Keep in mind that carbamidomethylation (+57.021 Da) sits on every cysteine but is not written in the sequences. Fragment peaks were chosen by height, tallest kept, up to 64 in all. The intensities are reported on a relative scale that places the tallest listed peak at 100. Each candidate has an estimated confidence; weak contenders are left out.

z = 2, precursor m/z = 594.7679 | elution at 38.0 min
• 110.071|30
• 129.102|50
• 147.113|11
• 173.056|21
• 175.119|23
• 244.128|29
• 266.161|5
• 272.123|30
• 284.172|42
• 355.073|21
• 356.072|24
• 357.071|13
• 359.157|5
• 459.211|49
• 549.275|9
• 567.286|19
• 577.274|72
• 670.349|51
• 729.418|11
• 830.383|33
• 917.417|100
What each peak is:
mz,ion
147.113,y1+ +K
284.172,y2+ +H
670.349,y6+
830.383,y7+ +C
917.417,y8+ +S
459.211,y8++
173.056,b2+ +N[Deamidated]G
272.123,b3+ +V
359.157,b4+ +S
129.102,y1-H2O+
266.161,y2-H2O+
244.128,a3+
110.071,imm(H)
Top hit: N[Deamidated]GVSCGSIEHK
Reliability: tentative, 50%
Other contenders: N[Deamidated]GVSCGSLEHK (tentative, 50%)
Precursor neutral mass: 1187.521 Da

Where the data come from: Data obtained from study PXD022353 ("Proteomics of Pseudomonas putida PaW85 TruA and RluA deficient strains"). Sample organism: Pseudomonas putida KT2440. Conditions of this sample: strain: PaW85 (KT2440 isogenic); material: whole cells; genotype: truA deletion; medium: M9 glucose + casamino acids; time: mid-log phase. Proteins were cut into peptides with trypsin. Spectra were acquired on LTQ Orbitrap XL.